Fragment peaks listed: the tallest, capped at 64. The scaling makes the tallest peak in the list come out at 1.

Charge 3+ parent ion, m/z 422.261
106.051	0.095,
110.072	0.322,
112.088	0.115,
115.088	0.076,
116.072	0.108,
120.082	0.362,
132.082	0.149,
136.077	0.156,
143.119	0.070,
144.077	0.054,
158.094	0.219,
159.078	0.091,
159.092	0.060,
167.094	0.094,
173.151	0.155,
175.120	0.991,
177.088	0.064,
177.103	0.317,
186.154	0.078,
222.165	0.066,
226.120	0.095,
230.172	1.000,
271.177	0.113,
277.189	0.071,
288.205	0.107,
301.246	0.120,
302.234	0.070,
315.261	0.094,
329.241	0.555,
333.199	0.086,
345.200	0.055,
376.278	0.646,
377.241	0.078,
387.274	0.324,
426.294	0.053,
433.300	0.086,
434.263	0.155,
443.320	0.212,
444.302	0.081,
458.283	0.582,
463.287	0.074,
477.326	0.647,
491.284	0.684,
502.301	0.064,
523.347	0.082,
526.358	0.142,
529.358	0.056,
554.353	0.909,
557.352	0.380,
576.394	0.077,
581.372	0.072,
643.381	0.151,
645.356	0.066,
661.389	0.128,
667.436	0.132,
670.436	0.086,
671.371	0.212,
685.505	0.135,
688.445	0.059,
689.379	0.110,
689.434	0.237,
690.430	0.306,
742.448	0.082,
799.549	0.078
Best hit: (tmt)-FGGPTVTK(tmt), probability 99%
PTMs: a TMT 6/10/11-plex tag on the N-terminus and a TMT 6/10/11-plex tag on K8; Formula: C53[13C]8H99N11[15N]2O15; Calculated monoisotopic mass: 1263.7593 Da; Share of listed intensity explained: 32%; Bonds covered: 6 of 7; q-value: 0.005; Protein match: Chaperonin GroEL (groEL, Q0KDR7); Residues: 44-51
Interpreted peaks: 120.082 -> imm(F); 230.172 -> tag ion; 376.278 -> y1; 377.241 -> b1; 434.263 -> b2; 463.287 -> a3; 477.326 -> y2; 491.284 -> b3; 576.394 -> y3; 661.389 -> a5; 671.371 -> b5-18; 689.379 -> b5

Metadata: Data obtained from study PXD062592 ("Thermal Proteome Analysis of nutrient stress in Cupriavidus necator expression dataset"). Biological source: Cupriavidus necator H16. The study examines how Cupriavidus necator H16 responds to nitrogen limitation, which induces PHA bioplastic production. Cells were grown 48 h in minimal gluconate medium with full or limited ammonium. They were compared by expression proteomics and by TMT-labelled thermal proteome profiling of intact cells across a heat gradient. Digested with trypsin. MS used: Q Exactive. Multiply charged fragments may be listed at their singly charged m/z, since the data were charge-deconvoluted.